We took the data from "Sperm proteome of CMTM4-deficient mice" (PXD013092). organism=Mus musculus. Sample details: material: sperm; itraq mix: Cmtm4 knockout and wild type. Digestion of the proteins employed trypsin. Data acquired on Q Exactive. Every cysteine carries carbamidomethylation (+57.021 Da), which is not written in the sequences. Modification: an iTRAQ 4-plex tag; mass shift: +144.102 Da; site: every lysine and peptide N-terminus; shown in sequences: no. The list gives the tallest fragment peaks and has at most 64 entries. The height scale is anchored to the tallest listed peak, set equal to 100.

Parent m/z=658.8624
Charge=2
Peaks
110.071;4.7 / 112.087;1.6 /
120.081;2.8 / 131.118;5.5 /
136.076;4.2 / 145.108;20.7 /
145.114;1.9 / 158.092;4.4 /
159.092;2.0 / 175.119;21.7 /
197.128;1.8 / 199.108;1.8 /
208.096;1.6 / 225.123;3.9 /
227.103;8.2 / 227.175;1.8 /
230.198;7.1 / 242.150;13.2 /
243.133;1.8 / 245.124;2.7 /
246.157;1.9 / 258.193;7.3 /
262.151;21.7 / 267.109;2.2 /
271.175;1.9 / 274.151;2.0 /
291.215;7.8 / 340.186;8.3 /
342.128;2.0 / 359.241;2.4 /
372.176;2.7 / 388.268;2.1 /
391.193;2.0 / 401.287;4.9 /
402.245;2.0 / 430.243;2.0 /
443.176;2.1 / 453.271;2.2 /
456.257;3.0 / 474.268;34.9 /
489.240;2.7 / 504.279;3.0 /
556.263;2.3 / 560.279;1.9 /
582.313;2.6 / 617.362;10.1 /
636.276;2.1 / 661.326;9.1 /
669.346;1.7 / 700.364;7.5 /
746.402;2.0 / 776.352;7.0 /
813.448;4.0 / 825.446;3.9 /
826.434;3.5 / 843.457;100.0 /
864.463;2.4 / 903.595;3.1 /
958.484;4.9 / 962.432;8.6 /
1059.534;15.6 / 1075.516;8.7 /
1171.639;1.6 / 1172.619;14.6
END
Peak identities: 175.119 = y1, 262.151 = y2, 391.193 = y3, 504.279 = y4, 617.362 = y5, 746.402 = y6, 843.457 = y7, 958.484 = y8, 1059.534 = y9, 258.193 = b1, 359.241 = b2, 474.268 = b3, 700.364 = b5, 813.448 = b6, 158.092 = y1-17, 245.124 = y2-17, 825.446 = y7-18, 826.434 = y7-17, 456.257 = b3-18, 230.198 = a1, 199.108 = int PE-28, 225.123 = int EI-18, 227.103 = int PE, 227.175 = int IL, 243.133 = int EI, 340.186 = int PEI, 342.128 = int DPE, 443.176 = int TDPE, 453.271 = int PEIL, 582.313 = int PEILE, 669.346 = int PEILES, 112.087 = imm. R-17, 145.108 = tag ion
Assignment: ITDPEILESR (confident, 99%)
Modified residues: only the fixed ones
Chemical formula: C54[13C]3H97N14[15N]O20
Error: -0.2 ppm
Matched intensity: 71%
Backbone bonds with an ion: 9 of 9
Source protein: 5-oxoprolinase (Oplah, Q8K010)
Organism: Mus musculus
Neutral mass: 1315.710 Da